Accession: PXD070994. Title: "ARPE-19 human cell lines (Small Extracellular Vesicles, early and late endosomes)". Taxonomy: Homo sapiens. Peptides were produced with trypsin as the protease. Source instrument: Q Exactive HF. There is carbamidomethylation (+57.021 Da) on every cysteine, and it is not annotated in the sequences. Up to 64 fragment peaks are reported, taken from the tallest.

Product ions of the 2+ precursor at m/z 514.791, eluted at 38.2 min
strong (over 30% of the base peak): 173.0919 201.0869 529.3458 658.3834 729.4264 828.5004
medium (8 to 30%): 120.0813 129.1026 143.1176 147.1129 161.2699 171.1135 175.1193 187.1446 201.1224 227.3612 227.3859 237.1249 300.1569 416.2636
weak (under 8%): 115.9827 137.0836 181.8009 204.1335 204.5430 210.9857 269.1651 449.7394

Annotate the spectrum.
175.1193 = y1, 416.2636 = y3, 529.3458 = y4, 658.3834 = y5, 729.4264 = y6, 828.5004 = y7, 201.0869 = b2, 300.1569 = b3, 173.0919 = a2, 143.1176 = internal VA-28, 171.1135 = internal VA

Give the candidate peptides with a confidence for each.
AEVAELQLR [99%]

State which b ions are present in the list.
b2 and b3.